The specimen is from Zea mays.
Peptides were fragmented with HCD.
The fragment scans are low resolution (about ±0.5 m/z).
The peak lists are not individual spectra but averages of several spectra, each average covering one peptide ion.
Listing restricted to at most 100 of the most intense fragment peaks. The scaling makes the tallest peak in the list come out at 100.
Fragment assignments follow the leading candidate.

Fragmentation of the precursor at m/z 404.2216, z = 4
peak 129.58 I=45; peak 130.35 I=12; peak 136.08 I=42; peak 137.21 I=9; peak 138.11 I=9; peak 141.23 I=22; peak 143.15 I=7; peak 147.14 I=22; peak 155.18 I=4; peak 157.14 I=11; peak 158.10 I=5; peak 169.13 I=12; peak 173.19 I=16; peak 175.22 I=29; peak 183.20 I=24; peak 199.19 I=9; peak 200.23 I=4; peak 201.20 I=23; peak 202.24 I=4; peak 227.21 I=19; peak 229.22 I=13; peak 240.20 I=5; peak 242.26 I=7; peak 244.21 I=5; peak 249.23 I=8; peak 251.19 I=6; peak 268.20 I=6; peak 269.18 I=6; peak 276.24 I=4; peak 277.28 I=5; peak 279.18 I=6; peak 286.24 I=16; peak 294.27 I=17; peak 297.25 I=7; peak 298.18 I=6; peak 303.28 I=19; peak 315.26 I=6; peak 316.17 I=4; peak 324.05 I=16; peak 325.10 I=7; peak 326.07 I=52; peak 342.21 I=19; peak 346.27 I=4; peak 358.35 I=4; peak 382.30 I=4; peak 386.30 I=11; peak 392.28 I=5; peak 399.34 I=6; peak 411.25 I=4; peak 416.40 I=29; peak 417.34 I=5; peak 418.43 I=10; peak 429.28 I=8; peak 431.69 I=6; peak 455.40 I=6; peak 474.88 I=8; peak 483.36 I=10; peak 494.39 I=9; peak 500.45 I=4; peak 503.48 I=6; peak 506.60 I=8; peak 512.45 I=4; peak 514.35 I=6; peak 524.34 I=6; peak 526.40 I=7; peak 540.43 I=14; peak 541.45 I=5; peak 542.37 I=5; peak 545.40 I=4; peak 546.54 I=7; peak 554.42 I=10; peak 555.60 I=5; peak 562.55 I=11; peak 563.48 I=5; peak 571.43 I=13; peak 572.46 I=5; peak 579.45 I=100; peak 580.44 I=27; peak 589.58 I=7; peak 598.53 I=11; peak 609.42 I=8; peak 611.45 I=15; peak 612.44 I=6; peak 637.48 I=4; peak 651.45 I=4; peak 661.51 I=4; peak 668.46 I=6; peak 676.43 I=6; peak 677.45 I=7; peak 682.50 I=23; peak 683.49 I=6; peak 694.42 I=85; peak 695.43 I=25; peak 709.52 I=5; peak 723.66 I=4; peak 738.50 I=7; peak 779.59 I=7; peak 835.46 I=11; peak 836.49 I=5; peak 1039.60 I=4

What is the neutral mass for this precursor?
In daltons, 1612.857, from (m/z − 1.00728) × 4.

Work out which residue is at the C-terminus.
Lysine [K].

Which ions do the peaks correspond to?
  147.14 y1 +K
  294.27 y2 +F
  494.39 y4 +SL
  609.42 y5 +D
  738.50 y6 +E
  835.46 y7 +P
  418.43 y7^2
  723.66 y13^2
  169.13 b2 +PA
  240.20 b3 +A
  483.36 b5 +SR
  651.45 b7 +PA
  326.07 b7^2
  779.59 b8 +K
  141.23 a2
  836.49 y7+i

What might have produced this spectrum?
PAASRPAKPEDSLFK, confident, 99%

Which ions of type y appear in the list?
y1, y2, y4, y5, y6, y7 and y13.

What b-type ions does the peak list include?
b2, b3, b5, b7 and b8.